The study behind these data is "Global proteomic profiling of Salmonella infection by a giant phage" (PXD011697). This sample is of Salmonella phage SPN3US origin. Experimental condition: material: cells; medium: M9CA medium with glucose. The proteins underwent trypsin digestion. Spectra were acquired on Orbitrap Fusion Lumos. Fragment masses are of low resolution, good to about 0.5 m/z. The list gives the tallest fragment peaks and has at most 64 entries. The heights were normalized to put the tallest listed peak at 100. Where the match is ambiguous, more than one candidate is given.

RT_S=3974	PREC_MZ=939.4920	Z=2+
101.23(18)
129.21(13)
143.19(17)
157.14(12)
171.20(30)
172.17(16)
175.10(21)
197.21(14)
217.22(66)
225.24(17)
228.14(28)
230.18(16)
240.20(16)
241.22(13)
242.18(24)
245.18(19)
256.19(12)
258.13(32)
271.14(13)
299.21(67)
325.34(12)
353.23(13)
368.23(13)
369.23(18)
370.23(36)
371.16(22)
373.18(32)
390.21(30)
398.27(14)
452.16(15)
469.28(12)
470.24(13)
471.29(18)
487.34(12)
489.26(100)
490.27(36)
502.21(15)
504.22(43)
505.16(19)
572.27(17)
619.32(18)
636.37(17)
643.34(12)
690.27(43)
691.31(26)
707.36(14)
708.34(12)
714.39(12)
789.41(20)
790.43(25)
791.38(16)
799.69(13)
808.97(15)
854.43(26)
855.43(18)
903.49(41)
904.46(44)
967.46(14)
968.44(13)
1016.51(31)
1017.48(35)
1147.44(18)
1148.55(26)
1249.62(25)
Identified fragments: 489.26 -> y5 | 299.21 -> b4 | 904.46 -> y18²⁺ | 490.27 -> y5+i | 370.23 -> a5 | 171.20 -> b2 | 854.43 -> y8 | 790.43 -> y15²⁺ | 242.18 -> b3 | 471.29 -> y5-H2O | 855.43 -> y8+i | 619.32 -> y6-NH3 | 143.19 -> a2 | 636.37 -> y6 | 230.18 -> y2-H2O | 398.27 -> b5 | 707.36 -> y7 | 967.46 -> y9 | 271.14 -> a4 | 129.21 -> y1-H2O | 469.28 -> b6
Best hit: AVAGVANNTLIFAM(ox)PGSTK (99%)
Modifications: oxidation on M14
Theoretical neutral mass: 1876.9717 Da
Error: -1.2 ppm
Intensity explained: 38%
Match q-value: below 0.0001
Neutral mass: 1876.969 Da